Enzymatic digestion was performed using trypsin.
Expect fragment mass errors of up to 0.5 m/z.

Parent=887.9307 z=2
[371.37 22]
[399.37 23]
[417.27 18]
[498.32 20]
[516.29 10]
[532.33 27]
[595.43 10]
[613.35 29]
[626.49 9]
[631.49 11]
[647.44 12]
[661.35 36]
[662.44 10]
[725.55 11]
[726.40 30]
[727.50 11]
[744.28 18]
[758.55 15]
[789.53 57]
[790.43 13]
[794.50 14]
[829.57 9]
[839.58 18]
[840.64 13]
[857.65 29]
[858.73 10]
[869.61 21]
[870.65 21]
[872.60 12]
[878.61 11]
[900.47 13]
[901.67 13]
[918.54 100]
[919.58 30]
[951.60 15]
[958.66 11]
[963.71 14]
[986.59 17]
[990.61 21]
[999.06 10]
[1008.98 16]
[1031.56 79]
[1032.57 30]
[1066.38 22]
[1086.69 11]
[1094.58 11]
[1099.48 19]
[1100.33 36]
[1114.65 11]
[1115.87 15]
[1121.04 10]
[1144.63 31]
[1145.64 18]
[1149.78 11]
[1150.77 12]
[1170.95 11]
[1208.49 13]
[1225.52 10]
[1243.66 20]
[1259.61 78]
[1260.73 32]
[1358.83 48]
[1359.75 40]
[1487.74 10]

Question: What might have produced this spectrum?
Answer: EMGVVDLLEQEDEIR
Confidence in the match: high, 99%
Other possibilities: none found

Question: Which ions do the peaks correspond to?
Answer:
  918.54 y7
  1031.56 y8
  1259.61 y10
  789.53 y6
  1358.83 y11
  1359.75 y11 isotope
  661.35 y5
  1260.73 y10 isotope
  1144.63 y9
  726.40 b7-18
  919.58 y7 isotope
  1032.57 y8 isotope
  613.35 b6-18
  857.65 b8
  532.33 y4
  399.37 b4-18 or y3-18
  498.32 b5-18
  1243.66 b11
  744.28 b7
  839.58 b8-18
  1145.64 y9 isotope
  417.27 b4 or y3
  986.59 b9
  790.43 y6 isotope
  900.47 y7-18
  631.49 b6
  727.50 b7-18 isotope
  1114.65 b10
  516.29 b5
  858.73 b8 isotope
  662.44 y5 isotope
  1225.52 b11-18
  1487.74 b13

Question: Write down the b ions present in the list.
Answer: b5, b6, b7, b8, b9, b10, b11 and b13.